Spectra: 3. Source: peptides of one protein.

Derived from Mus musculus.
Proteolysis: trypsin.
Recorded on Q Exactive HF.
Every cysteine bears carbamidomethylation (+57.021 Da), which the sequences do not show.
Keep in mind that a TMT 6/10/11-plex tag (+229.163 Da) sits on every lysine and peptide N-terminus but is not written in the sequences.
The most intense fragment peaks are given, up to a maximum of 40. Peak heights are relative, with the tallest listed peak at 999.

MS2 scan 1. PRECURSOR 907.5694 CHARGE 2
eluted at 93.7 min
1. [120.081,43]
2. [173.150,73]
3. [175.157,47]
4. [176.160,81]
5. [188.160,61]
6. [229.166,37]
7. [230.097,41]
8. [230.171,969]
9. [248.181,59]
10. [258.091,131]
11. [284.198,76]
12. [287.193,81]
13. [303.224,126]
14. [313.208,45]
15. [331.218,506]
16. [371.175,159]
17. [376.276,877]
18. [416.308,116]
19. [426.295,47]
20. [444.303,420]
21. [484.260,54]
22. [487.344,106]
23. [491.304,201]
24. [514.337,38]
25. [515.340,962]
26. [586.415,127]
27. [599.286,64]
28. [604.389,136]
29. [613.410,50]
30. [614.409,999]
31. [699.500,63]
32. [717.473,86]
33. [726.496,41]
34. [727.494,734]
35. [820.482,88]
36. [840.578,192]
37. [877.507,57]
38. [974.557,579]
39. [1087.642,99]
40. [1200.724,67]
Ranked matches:
- TIAVLLPCLLDK | secure
Annotation: 376.28 -> y1 +K; 491.30 -> y2 +D; 604.39 -> y3 +L; 717.47 -> y4 +L; 877.51 -> y5 +C; 974.56 -> y6 +P; 1087.64 -> y7 +L; 1200.72 -> y8 +L; 331.22 -> b1 +T; 444.30 -> b2 +I; 515.34 -> b3 +A; 614.41 -> b4 +V; 727.49 -> b5 +L; 840.58 -> b6 +L; 426.30 -> b2-H2O; 303.22 -> a1; 416.31 -> a2; 487.34 -> a3; 586.42 -> a4; 699.50 -> a5; 230.10 -> internal-PC-CO; 258.09 -> internal-PC; 284.20 -> internal-IAV; 371.18 -> internal-LPC; 484.26 -> internal-LLPC; 599.29 -> internal-PCLLD; 230.17 -> whole tag

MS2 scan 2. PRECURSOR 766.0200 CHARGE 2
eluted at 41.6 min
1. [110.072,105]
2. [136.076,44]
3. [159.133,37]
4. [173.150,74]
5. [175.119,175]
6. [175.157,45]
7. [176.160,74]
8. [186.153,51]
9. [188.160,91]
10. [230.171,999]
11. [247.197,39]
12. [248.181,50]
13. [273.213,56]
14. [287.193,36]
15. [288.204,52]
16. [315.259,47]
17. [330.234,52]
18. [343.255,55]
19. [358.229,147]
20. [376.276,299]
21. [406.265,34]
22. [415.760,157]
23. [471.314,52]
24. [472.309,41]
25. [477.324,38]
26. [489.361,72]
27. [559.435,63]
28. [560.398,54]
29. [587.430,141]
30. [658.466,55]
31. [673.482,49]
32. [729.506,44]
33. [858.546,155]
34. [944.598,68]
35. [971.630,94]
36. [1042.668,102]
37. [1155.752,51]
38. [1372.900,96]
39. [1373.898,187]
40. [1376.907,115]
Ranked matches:
- KAAELALK | probable
Annotation: 376.28 -> y1 +K; 489.36 -> y2 +L; 560.40 -> y3 +A; 673.48 -> y4 +L; 944.60 -> y7 +AAE; 587.43 -> b1 +K; 658.47 -> b2 +A; 729.51 -> b3 +A; 858.55 -> b4 +E; 971.63 -> b5 +L; 1042.67 -> b6 +A; 1155.75 -> b7 +L; 559.44 -> a1; 230.17 -> whole tag

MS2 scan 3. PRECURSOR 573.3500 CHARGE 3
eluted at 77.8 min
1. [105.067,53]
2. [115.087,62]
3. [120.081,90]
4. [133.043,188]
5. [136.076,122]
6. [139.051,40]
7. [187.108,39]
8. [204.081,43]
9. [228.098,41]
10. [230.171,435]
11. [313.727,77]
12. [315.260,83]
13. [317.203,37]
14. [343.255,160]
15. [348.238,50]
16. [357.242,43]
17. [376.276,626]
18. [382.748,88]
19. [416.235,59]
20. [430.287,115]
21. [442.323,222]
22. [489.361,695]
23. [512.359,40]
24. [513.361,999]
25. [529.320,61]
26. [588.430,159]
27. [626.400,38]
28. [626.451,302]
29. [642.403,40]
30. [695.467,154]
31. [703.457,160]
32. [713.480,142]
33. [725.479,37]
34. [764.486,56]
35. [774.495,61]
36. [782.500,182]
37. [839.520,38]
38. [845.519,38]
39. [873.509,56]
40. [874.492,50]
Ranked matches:
- IVAISCAADVLK | secure
Annotation: 376.28 -> y1 +K; 489.36 -> y2 +L; 588.43 -> y3 +V; 703.46 -> y4 +D; 774.50 -> y5 +A; 343.26 -> b1 +I; 442.32 -> b2 +V; 513.36 -> b3 +A; 626.45 -> b4 +I; 713.48 -> b5 +S; 873.51 -> b6 +C; 695.47 -> b5-H2O; 315.26 -> a1; 845.52 -> a6; 133.04 -> C(cam) immonium; 230.17 -> whole tag

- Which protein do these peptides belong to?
  Proteasome adapter and scaffold protein ECM29 (Ecpas, Q6PDI5).